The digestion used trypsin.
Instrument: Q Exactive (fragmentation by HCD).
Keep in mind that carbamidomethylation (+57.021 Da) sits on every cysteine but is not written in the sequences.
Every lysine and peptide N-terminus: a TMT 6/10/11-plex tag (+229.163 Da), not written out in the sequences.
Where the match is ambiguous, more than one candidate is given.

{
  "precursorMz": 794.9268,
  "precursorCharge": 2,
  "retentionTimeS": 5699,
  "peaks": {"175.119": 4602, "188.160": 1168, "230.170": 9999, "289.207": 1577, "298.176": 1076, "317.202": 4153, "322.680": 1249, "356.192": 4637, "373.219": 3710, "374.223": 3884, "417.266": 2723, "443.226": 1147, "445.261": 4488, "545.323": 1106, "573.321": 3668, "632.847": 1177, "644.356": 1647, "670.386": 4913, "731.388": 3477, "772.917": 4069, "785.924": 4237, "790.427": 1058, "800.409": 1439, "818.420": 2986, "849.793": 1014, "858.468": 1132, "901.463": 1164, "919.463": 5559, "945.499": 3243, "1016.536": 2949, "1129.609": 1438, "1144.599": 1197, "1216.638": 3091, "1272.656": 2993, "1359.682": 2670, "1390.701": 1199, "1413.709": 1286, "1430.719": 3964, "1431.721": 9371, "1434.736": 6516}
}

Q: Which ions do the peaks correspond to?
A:
  175.119 y1
  230.170 intact tag
  289.207 a1
  298.176 PLS internal
  317.202 b1
  356.192 y3-NH3
  373.219 y3
  374.223 b2
  417.266 a3
  443.226 y4-NH3
  445.261 b3
  545.323 a4
  573.321 b4
  644.356 b5
  670.386 y6
  731.388 b6
  785.924 prec-H2O++
  790.427 a7
  800.409 b7-H2O
  818.420 b7
  858.468 y8
  901.463 b8-H2O
  919.463 b8
  945.499 y9
  1129.609 b10
  1144.599 y11
  1216.638 b11
  1272.656 y13

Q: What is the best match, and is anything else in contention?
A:
  SGAQASSTPLSPTR 99%

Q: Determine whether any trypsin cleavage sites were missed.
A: No site was missed.